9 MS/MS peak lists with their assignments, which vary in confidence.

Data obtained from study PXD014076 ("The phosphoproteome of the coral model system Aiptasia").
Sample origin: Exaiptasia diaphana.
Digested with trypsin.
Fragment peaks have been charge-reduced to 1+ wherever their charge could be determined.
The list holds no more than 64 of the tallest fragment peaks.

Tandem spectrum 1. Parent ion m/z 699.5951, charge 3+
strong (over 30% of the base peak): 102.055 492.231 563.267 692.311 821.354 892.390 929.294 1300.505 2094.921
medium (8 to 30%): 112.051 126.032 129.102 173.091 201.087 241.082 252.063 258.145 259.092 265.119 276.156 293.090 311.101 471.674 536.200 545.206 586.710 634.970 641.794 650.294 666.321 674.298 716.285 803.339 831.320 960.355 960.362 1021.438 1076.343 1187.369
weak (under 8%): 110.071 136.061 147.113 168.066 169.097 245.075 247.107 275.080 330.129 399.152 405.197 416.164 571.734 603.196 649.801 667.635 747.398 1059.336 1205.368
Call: EYKDS(+79.97)EDEEAEEASEEK
Match probability: 60%
Other candidates: EY(+79.97)KDSEDEEAEEASEEK - 40%
Same sequence; the site is what is uncertain.
Peaks accounted for, assuming the first: 102.055 -> a(1)+; 129.102 -> y(1)-H2O+; 147.113 -> y(1)+; 173.091 -> EA-CO internal; 201.087 -> EA internal; 241.082 -> EE-H2O internal; 245.075 -> ED internal; 258.145 -> y(2)-H2O+; 259.092 -> EE internal; 265.119 -> a(2)+; 276.156 -> y(2)+; 330.129 -> EEA internal; 405.197 -> y(3)+; 492.231 -> y(4)+; 563.267 -> y(5)+; 603.196 -> b(9)++; 674.298 -> y(6)-H2O+; 692.311 -> y(6)+; 803.339 -> y(7)-H2O+; 821.354 -> y(7)+; 892.390 -> y(8)+; 929.294 -> b(7)-H2O+; 1021.438 -> y(9)+; 1076.343 -> b(8)+; 1187.369 -> b(9)-H2O+

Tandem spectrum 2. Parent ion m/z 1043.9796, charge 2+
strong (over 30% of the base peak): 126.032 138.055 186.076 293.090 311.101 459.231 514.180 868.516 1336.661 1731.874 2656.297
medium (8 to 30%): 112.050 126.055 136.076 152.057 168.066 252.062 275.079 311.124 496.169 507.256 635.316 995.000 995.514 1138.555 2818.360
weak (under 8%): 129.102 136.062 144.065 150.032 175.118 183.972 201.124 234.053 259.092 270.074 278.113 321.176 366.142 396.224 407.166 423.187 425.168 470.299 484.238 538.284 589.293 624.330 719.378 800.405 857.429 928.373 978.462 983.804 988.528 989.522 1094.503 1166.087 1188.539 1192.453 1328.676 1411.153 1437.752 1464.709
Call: S(+79.97)STPGIQPTPMTNANLYSK
Match probability: 80%
Peaks accounted for: 129.102 -> y(1)-H2O+; 136.076 -> immonium Y; 624.330 -> y(5)+; 857.429 -> y(16)-H2O++; 995.000 -> precursor-H3PO4++; 1138.555 -> y(10)+; 1336.661 -> y(12)+; 1464.709 -> y(13)+; 1731.874 -> y(16)+

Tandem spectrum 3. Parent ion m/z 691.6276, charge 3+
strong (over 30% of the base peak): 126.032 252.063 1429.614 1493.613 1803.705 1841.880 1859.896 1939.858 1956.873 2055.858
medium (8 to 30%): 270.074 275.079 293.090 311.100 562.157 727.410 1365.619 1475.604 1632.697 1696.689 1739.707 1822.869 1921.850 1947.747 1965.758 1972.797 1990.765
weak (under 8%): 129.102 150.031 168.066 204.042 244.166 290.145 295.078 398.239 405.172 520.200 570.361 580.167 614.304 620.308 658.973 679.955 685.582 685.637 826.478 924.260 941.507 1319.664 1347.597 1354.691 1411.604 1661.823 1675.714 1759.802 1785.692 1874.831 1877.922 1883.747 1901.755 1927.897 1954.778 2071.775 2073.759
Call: QSS(+79.97)THSS(+79.97)KEDVSNKGPPK
Match probability: 15%
Other candidates: QS(+79.97)STHSS(+79.97)KEDVSNKGPPK - 15%; QSS(+79.97)THS(+79.97)SKEDVSNKGPPK - 15%; QS(+79.97)STHS(+79.97)SKEDVSNKGPPK - 15%
Same sequence; the site is what is uncertain.
Peaks accounted for, assuming the first: 129.102 -> y(1)-H2O+; 244.166 -> y(2)+; 311.100 -> b(5)++; 398.239 -> y(4)+; 658.973 -> precursor-H3PO4+++; 727.410 -> y(7)+; 826.478 -> y(8)+; 941.507 -> y(9)+; 1354.691 -> y(13)-H3PO4+; 1759.802 -> y(16)-H3PO4+

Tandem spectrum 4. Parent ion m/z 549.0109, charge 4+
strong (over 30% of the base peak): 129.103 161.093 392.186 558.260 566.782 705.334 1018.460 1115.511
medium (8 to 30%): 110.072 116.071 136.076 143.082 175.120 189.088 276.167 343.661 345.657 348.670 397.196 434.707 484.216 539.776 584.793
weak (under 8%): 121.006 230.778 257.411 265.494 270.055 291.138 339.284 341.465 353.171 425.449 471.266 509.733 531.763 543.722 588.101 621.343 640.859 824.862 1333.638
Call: TSEESRPPPPPPTDYHETR
Match probability: 90%
Chemical formula: C94H141N27O34
Share of listed intensity explained: 41%
Cleavages seen: 7 of 18
Residues the ladder does not order: T1-S2, E3-R6, P12-D14, Y15-E17
Peaks accounted for: 110.072 -> immonium H; 136.076 -> immonium Y; 161.093 -> a(2)+; 175.120 -> y(1)+; 189.088 -> b(2)+; 276.167 -> y(2)+; 345.657 -> b(6)++; 353.171 -> y(5)++; 509.733 -> y(8)++; 558.260 -> y(9)++; 705.334 -> y(5)+; 1018.460 -> y(8)+; 1115.511 -> y(9)+

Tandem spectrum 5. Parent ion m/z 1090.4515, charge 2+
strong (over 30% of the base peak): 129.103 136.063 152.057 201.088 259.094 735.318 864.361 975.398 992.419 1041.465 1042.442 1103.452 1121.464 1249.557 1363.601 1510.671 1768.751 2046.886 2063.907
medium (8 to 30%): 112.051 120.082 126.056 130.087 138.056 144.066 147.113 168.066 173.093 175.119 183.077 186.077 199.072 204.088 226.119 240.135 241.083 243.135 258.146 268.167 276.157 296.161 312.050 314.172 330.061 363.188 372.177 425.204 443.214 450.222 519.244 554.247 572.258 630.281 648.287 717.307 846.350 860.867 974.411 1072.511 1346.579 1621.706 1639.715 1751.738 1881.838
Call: EAIEEFNKEQESES(+79.97)SSEK
Match probability: 90%
Chemical formula: C86H135N22O42P
Share of listed intensity explained: 62%
Cleavages seen: 8 of 17
Residues the ladder does not order: E1-A2, F6-S14
Peaks accounted for: 120.082 -> immonium F; 129.103 -> y(1)-H2O+; 130.087 -> y(1)-NH3+; 147.113 -> y(1)+; 173.093 -> a(2)+; 183.077 -> b(2)-H2O+; 201.088 -> b(2)+; 241.083 -> EE-H2O internal; 243.135 -> IE internal; 258.146 -> y(2)-H2O+; 259.094 -> EE internal; 276.157 -> y(2)+; 296.161 -> b(3)-H2O+; 314.172 -> b(3)+; 363.188 -> y(3)+; 372.177 -> IEE internal; 425.204 -> b(4)-H2O+; 443.214 -> b(4)+; 450.222 -> y(4)+; 519.244 -> y(5)-H3PO4+; 554.247 -> b(5)-H2O+; 572.258 -> b(5)+; 648.287 -> y(6)-H3PO4+; 735.318 -> y(7)-H3PO4+; 864.361 -> y(8)-H3PO4+; 992.419 -> y(9)-H3PO4+; 1041.465 -> precursor-H3PO4++; 1121.464 -> y(10)-H3PO4+; 1249.557 -> y(11)-H3PO4+; 1363.601 -> y(12)-H3PO4+; 1510.671 -> y(13)-H3PO4+; 1639.715 -> y(14)-H3PO4+; 1768.751 -> y(15)-H3PO4+; 1881.838 -> y(16)-H3PO4+

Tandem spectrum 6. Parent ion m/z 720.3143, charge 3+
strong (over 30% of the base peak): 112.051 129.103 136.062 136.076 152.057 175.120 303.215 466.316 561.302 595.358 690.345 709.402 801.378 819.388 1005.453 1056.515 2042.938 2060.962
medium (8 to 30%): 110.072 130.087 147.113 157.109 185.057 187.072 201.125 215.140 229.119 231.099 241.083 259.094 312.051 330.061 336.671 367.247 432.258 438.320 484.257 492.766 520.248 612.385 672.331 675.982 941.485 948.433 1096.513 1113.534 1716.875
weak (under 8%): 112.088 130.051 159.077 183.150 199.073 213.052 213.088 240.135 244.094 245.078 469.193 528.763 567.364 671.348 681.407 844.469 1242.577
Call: RPLVENYS(+79.97)DGEEEEEKR
Match probability: 99%
Chemical formula: C86H136N25O38P
Share of listed intensity explained: 62%
Cleavages seen: 12 of 16
Residues the ladder does not order: R1-L3, Y7-D9
Peaks accounted for: 112.088 -> immonium R-NH3; 136.076 -> immonium Y; 157.109 -> y(1)-H2O+; 159.077 -> GE-CO internal; 175.120 -> y(1)+; 187.072 -> GE internal; 201.125 -> VE-CO internal; 229.119 -> VE internal; 231.099 -> EE-CO internal; 241.083 -> EE-H2O internal; 244.094 -> EN internal; 259.094 -> EE internal; 303.215 -> y(2)+; 336.671 -> y(5)-H2O++; 367.247 -> b(3)+; 432.258 -> y(3)+; 438.320 -> a(4)+; 466.316 -> b(4)+; 528.763 -> b(9)-H3PO4++; 561.302 -> y(4)+; 567.364 -> a(5)+; 595.358 -> b(5)+; 672.331 -> y(5)-H2O+; 681.407 -> a(6)+; 690.345 -> y(5)+; 709.402 -> b(6)+; 801.378 -> y(6)-H2O+; 819.388 -> y(6)+; 941.485 -> b(8)-H3PO4+; 948.433 -> y(7)+; 1005.453 -> y(8)+; 1056.515 -> b(9)-H3PO4+; 1113.534 -> b(10)-H3PO4+; 1242.577 -> b(11)-H3PO4+

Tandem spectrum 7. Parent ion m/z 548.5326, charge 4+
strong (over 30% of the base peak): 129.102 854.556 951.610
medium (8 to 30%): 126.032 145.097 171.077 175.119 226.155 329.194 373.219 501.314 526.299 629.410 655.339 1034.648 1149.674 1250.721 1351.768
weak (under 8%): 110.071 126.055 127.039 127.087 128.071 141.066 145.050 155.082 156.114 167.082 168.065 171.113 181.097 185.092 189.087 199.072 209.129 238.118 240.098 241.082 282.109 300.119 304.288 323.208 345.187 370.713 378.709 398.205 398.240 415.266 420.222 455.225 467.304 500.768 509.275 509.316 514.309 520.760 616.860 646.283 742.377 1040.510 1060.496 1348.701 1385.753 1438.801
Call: KPTAQESTTDT(+79.97)PPKKKPTR
Match probability: 90%
Other candidates: KPTAQESTT(+79.97)DTPPKKKPTR - 10%
Same sequence; the site is what is uncertain.
Chemical formula: C90H156N27O34P
Share of listed intensity explained: 63%
Cleavages seen: 12 of 18
Residues the ladder does not order: K1-P2, T3-A4, T9-T11, P13-K14, P17-T18
Peaks accounted for, assuming the first: 171.077 -> ST-H2O internal; 175.119 -> y(1)+; 189.087 -> ST internal; 209.129 -> b(2)-NH3+; 226.155 -> b(2)+; 323.208 -> PPK internal; 373.219 -> y(3)+; 398.205 -> PTAQ internal; 398.240 -> b(4)+; 467.304 -> y(8)-H2O++; 501.314 -> y(4)+; 509.275 -> b(5)-NH3+; 526.299 -> b(5)+; 629.410 -> y(5)+; 655.339 -> b(6)+; 742.377 -> b(7)+; 854.556 -> y(7)+; 951.610 -> y(8)+; 1034.648 -> y(9)-H3PO4+; 1149.674 -> y(10)-H3PO4+; 1250.721 -> y(11)-H3PO4+; 1348.701 -> y(11)+; 1351.768 -> y(12)-H3PO4+; 1438.801 -> y(13)-H3PO4+

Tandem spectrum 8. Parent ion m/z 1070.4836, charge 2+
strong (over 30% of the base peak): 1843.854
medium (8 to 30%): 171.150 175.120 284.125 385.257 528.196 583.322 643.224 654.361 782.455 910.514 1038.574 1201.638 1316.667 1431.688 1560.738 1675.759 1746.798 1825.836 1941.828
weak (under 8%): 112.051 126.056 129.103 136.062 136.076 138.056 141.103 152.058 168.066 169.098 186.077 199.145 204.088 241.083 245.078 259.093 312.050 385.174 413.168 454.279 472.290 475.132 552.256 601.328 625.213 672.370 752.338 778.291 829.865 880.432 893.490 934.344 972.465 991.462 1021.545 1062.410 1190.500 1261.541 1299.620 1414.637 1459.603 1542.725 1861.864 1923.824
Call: VVPADEDDYQQKAES(+79.97)PIR
Match probability: 99%
Chemical formula: C88H139N24O36P
Share of listed intensity explained: 78%
Cleavages seen: 9 of 17
Residues the ladder does not order: P3-D5, E6-D7, Y9-Q11, A13-E14, P16-I17
Peaks accounted for: 136.076 -> immonium Y; 141.103 -> PA-CO internal; 169.098 -> PA internal; 171.150 -> a(2)+; 175.120 -> y(1)+; 199.145 -> b(2)+; 245.078 -> DE internal; 284.125 -> PAD internal; 385.257 -> y(3)+; 413.168 -> PADE internal; 454.279 -> y(4)-H3PO4+; 475.132 -> DEDD internal; 528.196 -> PADED internal; 552.256 -> y(4)+; 583.322 -> y(5)-H3PO4+; 601.328 -> y(10)-H3PO4++; 643.224 -> PADEDD internal; 654.361 -> y(6)-H3PO4+; 752.338 -> y(6)+; 782.455 -> y(7)-H3PO4+; 829.865 -> y(13)++; 880.432 -> y(7)+; 910.514 -> y(8)-H3PO4+; 991.462 -> y(8)-NH3+; 1038.574 -> y(9)-H3PO4+; 1201.638 -> y(10)-H3PO4+; 1299.620 -> y(10)+; 1316.667 -> y(11)-H3PO4+; 1414.637 -> y(11)+; 1431.688 -> y(12)-H3PO4+; 1560.738 -> y(13)-H3PO4+; 1675.759 -> y(14)-H3PO4+; 1746.798 -> y(15)-H3PO4+; 1843.854 -> y(16)-H3PO4+; 1923.824 -> y(16)-H2O+; 1941.828 -> y(16)+

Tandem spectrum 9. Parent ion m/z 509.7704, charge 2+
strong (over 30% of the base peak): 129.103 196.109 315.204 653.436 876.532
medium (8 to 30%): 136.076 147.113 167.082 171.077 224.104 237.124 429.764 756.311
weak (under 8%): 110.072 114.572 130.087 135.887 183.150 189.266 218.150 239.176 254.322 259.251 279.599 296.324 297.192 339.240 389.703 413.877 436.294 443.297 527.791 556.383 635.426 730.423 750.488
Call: TS(+79.97)PPLKPAK
Match probability: 70%
Other candidates: T(+79.97)SPPLKPAK - 25%
Same sequence; the site is what is uncertain.
Peaks accounted for, assuming the first: 129.103 -> y(1)-H2O+; 130.087 -> y(1)-NH3+; 147.113 -> y(1)+; 171.077 -> b(2)-H3PO4+; 218.150 -> y(2)+; 297.192 -> y(3)-H2O+; 315.204 -> y(3)+; 339.240 -> PLK internal; 436.294 -> PPLK internal; 443.297 -> y(4)+; 556.383 -> y(5)+; 653.436 -> y(6)+; 750.488 -> y(7)+